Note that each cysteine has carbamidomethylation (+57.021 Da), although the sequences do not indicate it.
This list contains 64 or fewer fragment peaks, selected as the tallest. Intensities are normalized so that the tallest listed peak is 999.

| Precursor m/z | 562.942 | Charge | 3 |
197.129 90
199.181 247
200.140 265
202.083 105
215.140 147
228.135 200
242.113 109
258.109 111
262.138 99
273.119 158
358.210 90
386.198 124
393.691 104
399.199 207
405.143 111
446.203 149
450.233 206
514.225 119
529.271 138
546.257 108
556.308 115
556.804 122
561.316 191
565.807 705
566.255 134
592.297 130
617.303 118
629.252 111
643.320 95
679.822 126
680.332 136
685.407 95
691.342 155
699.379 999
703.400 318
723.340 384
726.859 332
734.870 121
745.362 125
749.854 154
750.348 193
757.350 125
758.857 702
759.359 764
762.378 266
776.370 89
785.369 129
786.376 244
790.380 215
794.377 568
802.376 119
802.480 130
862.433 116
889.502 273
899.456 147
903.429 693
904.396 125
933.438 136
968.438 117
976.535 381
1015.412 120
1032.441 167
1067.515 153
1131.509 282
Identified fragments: {"y2": 262.138, "y3": 399.199, "y4": 514.225, "y5": 629.252, "y6": 757.350, "y8": 1032.441, "y9": 1131.509, "y9++": 566.255, "y11++": 679.822, "y12++": 723.340, "y13++": 758.857, "y14++": 794.377, "b6": 556.308, "y8-CH4SO": 968.438, "y8-NH3": 1015.412, "y9-CH4SO": 1067.515, "y12-CH4SO++": 691.342, "y13-CH4SO++": 726.859, "y13-H2O++": 749.854, "y13-NH3++": 750.348, "y14-CH4SO++": 762.378, "y14-H2O++": 785.369, "ASN internal": 273.119, "y13++ M+1": 759.359}
Proposed peptide: VAASNIVQM[Oxidation]KDDHDK (0.99)
Calculated mass: 1685.8043 Da
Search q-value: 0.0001
From protein: Proteasome subunit beta type-2 (PSMB2, P49721)
Position in protein: 20-34
Precursor neutral mass: 1685.804 Da

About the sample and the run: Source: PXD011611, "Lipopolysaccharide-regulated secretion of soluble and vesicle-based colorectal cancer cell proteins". Species of origin: Homo sapiens. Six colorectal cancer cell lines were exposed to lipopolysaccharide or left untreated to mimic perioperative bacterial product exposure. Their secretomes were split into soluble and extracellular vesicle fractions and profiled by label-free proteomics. Conditioned medium collected after 18 h ± LPS, concentrated, ultracentrifuged into EV pellet and soluble fraction; SDS-PAGE, lanes cut in 3 slices, in-gel trypsin digestion; nanoLC C18 60 min gradient, Q Exactive top-10 HCD DDA. Experimental condition: health: colorectal cancer. enzyme=trypsin. Acquired on Q Exactive with HCD.